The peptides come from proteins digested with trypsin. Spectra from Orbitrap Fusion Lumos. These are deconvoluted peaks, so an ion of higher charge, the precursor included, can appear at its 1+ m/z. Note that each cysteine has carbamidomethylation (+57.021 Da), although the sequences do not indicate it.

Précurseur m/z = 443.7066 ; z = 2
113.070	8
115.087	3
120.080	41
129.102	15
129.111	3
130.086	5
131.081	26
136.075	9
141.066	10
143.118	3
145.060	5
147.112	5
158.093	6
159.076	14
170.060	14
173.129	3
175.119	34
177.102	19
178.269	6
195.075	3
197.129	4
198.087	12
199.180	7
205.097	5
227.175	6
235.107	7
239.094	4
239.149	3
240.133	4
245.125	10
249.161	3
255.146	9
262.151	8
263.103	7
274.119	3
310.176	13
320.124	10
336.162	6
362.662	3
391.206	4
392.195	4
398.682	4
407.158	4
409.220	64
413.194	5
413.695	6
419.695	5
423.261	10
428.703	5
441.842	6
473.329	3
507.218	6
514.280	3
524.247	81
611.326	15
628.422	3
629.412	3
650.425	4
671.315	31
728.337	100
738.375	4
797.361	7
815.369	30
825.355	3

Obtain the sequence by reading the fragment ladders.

Precursor at m/z 443.7066 and 2+, hence neutral mass 885.399 Da.

The y series is read from the C-terminus and starts from water plus a proton (19.018):
y1 175.119: +156.101 = R
y2 262.151: +87.032 = S
y3 409.220: +147.069 = F
y4 524.247: +115.027 = D
y5 671.315: +147.068 = F
y6 728.337: +57.022 = G
y7 815.369: +87.032 = S
From the final y ion to the whole peptide (MH+): 71.04 = A

Matched peptide: ASGFDFSR. Calculated mass: 885.398 Da.

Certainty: 99%
Interpreted peaks:
120.080 immonium F
131.081 a2
141.066 b2-H2O
145.060 SG internal
158.093 y1-NH3
159.076 b2
175.119 y1
177.102 GF-CO internal
198.087 b3-H2O
205.097 GF internal
235.107 FS internal
245.125 y2-NH3
262.151 y2
263.103 FD internal
320.124 GFD internal
336.162 y5++
391.206 y3-H2O
392.195 y3-NH3
407.158 SGFD internal
409.220 y3
507.218 y4-NH3
524.247 y4
671.315 y5
728.337 y6
797.361 y7-H2O
815.369 y7